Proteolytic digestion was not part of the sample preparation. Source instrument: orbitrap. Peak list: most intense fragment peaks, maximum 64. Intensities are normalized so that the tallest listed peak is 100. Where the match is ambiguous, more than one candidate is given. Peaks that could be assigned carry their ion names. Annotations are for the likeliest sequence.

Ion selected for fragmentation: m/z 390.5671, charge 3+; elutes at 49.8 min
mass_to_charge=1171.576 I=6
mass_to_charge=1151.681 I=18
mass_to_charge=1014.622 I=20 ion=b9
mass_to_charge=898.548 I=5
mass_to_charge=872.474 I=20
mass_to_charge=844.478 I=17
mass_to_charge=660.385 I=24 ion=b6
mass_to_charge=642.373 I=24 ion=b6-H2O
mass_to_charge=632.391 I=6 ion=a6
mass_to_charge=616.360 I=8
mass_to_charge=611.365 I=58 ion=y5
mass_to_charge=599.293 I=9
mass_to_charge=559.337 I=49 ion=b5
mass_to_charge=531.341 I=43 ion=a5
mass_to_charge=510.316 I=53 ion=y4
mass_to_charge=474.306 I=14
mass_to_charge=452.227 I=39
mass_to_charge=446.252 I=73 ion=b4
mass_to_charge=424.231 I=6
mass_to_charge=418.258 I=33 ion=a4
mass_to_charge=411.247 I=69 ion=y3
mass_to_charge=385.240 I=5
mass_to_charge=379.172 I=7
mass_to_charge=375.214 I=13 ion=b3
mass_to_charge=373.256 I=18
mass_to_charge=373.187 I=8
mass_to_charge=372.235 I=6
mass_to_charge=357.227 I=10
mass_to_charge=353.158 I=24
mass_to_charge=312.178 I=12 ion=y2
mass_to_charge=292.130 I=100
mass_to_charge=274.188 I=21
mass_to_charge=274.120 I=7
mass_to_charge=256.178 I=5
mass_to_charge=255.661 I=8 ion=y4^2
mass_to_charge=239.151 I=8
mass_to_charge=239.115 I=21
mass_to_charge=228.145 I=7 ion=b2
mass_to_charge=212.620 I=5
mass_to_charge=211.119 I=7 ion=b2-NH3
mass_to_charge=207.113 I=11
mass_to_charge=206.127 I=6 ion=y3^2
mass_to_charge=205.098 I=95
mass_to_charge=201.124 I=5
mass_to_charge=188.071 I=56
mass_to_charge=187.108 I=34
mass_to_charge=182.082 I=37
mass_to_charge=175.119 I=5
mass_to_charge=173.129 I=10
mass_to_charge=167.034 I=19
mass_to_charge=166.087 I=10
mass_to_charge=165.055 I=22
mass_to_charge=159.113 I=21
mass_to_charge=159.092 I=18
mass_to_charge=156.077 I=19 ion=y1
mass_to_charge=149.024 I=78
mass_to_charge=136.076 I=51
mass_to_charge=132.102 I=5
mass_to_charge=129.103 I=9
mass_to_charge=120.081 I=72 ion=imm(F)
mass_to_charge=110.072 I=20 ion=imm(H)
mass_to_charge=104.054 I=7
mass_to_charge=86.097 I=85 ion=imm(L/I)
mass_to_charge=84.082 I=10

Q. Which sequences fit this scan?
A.
#1 ARFALTVVRH | 99%